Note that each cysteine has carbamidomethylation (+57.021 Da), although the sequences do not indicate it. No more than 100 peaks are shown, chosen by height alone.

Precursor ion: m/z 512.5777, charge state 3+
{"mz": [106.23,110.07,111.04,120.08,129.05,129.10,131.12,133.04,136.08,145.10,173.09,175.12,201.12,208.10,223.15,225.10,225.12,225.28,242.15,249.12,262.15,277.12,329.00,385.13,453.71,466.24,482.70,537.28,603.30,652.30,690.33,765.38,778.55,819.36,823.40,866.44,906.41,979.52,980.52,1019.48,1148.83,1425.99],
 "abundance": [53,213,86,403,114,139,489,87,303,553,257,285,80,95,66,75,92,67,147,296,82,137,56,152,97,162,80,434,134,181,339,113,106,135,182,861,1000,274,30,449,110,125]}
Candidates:
- TACSHITIDQFSR, probability 90%
PTMs: only the fixed ones
Mass error: -5.6 ppm
Precursor neutral mass: 1534.711 Da
Annotation: immonium H = 110.07, immonium F = 120.08, immonium C(cam) = 133.04, a2+ = 145.10, b2+ = 173.09, y1+ = 175.12, internal SH = 225.10, y2+ = 262.15, internal CSH = 385.13, y4+ = 537.28, y5+ = 652.30, y7+ = 866.44, y8+ = 979.52, y8+ 13C = 980.52

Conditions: Sample from Paramecium tetraurelia. Digestion was done with trypsin. Instrument for these spectra: timsTOF Pro 2.